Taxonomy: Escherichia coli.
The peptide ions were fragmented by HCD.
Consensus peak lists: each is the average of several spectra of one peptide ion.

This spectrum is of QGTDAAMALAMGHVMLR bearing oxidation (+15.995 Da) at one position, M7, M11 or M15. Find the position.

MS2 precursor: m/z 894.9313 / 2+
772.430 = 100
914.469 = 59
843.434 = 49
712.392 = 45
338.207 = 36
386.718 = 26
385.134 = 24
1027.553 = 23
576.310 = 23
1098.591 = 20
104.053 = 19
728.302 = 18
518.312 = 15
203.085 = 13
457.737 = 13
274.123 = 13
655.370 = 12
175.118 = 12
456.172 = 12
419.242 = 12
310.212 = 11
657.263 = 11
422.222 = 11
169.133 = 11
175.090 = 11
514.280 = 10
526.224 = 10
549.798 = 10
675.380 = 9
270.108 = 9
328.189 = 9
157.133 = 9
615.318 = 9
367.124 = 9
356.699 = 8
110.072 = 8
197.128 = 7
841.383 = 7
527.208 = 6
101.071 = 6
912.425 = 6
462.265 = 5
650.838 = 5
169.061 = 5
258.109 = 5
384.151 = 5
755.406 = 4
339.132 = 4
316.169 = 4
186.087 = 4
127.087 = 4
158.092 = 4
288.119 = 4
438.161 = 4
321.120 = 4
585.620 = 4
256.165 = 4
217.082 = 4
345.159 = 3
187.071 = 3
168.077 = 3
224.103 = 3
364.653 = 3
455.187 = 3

ion(s): y7 at 843.434, y8 at 914.469 and y9 at 1027.553 | fits: M7 | does not fit: M11. There is a fit between y6 at 712.392, y7 at 843.434 and y8 at 914.469 and M7, and none between y6 at 712.392, y7 at 843.434 and y8 at 914.469 and M15. The location is M7: QGTDAAM[Oxidation]ALAMGHVMLR.

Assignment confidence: firm
Interpreted peaks:
- 914.469: y8
- 843.434: y7
- 712.392: y6
- 385.134: b4-NH3
- 1027.553: y9
- 1098.591: y10
- 104.053: M immonium
- 518.312: y4
- 203.085: internal AM
- 457.737: y8++
- 655.370: y5
- 175.118: y1
- 456.172: b5-NH3
- 419.242: y3
- 175.090: internal AM-CO
- 514.280: y9++
- 526.224: b6-H2O
- 549.798: y10++
- 270.108: b3-NH3
- 110.072: H immonium
- 527.208: b6-NH3
- 101.071: a1
- 169.061: b2-NH3
- 258.109: internal DAA
- 384.151: b4-H2O
- 316.169: internal LAM
- 186.087: b2
- 158.092: a2
- 288.119: internal TDA
- 256.165: internal ALA
- 217.082: internal TD
- 187.071: internal DA
- 168.077: b2-H2O
- 455.187: b5-H2O